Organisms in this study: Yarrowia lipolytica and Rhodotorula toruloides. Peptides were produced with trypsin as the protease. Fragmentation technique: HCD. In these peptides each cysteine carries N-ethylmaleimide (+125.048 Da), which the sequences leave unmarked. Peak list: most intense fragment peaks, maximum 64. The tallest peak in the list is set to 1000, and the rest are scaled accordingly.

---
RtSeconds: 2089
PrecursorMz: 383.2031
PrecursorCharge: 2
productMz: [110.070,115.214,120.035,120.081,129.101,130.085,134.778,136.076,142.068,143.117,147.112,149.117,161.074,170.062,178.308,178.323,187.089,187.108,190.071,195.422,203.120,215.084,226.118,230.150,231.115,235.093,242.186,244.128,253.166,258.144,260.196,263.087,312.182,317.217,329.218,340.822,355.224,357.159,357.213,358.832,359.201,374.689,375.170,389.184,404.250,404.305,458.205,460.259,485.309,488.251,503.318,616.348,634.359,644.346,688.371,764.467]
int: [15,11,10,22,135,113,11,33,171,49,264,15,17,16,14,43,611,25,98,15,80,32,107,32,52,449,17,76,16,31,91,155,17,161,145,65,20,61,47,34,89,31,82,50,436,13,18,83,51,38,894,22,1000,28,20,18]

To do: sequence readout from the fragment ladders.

The precursor appears at m/z 383.2031 with charge 2+; its neutral mass is 764.392 Da.

y ions, from the C-terminus, starting at water plus a proton (19.018):
y1 147.112: +128.094 = K
y2 260.196: +113.084 = L/I
y3 317.217: +57.021 = G
y4 404.250: +87.033 = S
y5 503.318: +99.068 = V
y6 634.359: +131.041 = M
What remains between the final y ion and the whole peptide (MH+)? 131.04 = M

The match is the peptide MMVSGIK. Its calculated mass is 764.392 Da. The ladders do not distinguish L from I.

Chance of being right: 99%
Interpreted peaks: 129.101 -> y1-H2O, 130.085 -> y1-NH3, 147.112 -> y1, 187.108 -> VS internal, 203.120 -> MV-CO internal, 226.118 -> VSG-H2O internal, 231.115 -> MV internal, 235.093 -> a2, 242.186 -> y2-H2O, 244.128 -> VSG internal, 258.144 -> SGI internal, 260.196 -> y2, 263.087 -> b2, 317.217 -> y3, 357.213 -> VSGI internal, 374.689 -> precursor-NH3++, 375.170 -> MVSG internal, 404.250 -> y4, 485.309 -> y5-H2O, 503.318 -> y5, 616.348 -> y6-H2O, 634.359 -> y6